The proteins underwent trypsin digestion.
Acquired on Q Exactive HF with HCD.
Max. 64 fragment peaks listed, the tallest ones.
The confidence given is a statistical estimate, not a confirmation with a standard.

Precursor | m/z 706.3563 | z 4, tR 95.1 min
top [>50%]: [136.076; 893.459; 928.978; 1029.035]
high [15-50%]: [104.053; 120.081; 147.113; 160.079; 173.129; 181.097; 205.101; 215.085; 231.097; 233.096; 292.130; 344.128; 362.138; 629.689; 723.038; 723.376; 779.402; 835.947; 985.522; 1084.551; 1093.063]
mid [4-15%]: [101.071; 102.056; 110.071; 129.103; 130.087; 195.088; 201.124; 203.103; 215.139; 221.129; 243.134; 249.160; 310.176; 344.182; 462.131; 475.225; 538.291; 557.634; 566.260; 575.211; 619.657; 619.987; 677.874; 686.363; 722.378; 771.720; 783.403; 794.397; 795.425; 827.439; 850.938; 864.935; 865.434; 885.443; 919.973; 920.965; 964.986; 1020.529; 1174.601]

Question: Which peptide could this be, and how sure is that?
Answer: {"MTELYQSLADLNNVRFSAYRTAMK": "firm, 99%"}

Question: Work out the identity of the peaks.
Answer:
  101.07 immonium Q
  102.06 immonium E
  104.05 immonium M
  120.08 immonium F
  129.10 y1-H2O
  130.09 y1-NH3
  136.08 immonium Y
  147.11 y1
  173.13 int. SL-CO
  201.12 int. SL
  203.10 int. TE-CO
  205.10 a2
  215.09 b2-H2O
  215.14 int. EL-CO
  231.10 int. TE
  233.10 b2
  243.13 int. EL
  292.13 int. YQ
  344.13 b3-H2O
  344.18 int. TEL
  362.14 b3
  475.23 b4
  557.63 y14 3+
  619.66 y16 3+
  619.99 y16 3+ isotope
  686.36 y18 3+
  722.38 y12 2+
  779.40 y13 2+
  783.40 y20 3+
  827.44 y14-NH3 2+
  835.95 y14 2+
  893.46 y15 2+
  919.97 y16-H2O 2+
  928.98 y16 2+
  985.52 y17 2+
  1020.53 y18-NH3 2+
  1029.04 y18 2+
  1084.55 y19-NH3 2+
  1093.06 y19 2+
  1174.60 y20 2+

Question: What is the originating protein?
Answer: Dystrophin (Dmd, P11531), residues 3081 to 3104.

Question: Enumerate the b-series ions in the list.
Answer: b2, b3 and b4.